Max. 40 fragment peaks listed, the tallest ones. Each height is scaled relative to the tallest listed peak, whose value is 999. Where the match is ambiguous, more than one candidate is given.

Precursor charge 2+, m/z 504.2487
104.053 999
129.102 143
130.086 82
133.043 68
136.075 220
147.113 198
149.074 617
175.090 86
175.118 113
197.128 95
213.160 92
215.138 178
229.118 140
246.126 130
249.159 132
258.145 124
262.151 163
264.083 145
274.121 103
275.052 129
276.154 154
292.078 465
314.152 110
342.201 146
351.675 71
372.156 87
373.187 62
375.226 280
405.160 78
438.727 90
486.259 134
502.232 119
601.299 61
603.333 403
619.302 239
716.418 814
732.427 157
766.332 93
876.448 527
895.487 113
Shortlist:
#1 MC(+57.02)LVEVEK (0.99)
Modified residues: carbamidomethylation on C2
Chemical formula: C42H74N10O14S2
Monoisotopic mass: 1006.4827 Da
Error: +0.1 ppm
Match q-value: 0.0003
Source protein: NADH dehydrogenase [ubiquinone] iron-sulfur protein 1, mitochondrial (AXG93_2423s1290, A0A176VNQ2)
Taxon: Marchantia polymorpha
Neutral mass: 1006.483 Da
Fragment annotation: 104.053: M immonium; 129.102: y1-H2O; 130.086: y1-NH3; 133.043: C(cam) immonium; 147.113: y1; 213.160: LV internal; 229.118: VE internal; 246.126: C(+57.02)L-CO internal; 258.145: y2-H2O; 264.083: a2; 274.121: C(+57.02)L internal; 276.154: y2; 292.078: b2; 342.201: LVE internal; 373.187: C(+57.02)LV internal; 375.226: y3; 405.160: b3; 438.727: y7 2+; 486.259: y4-H2O; 502.232: C(+57.02)LVE internal; 603.333: y5; 716.418: y6; 876.448: y7

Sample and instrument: The sample under study is from Marchantia polymorpha. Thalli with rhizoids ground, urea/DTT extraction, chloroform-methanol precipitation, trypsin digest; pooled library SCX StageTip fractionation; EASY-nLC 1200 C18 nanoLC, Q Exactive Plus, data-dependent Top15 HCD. Sample conditions: run type: fraction series; material: thallus with rhizoids; pooled conditions: Tak-1, Tak-2, Mpfer-1, Mpmri-1; extract: strong cation exchange fractionation; fraction: SCX fraction 5. Proteins were cut into peptides with trypsin. Precursors were fragmented using HCD; instrument: Q Exactive Plus.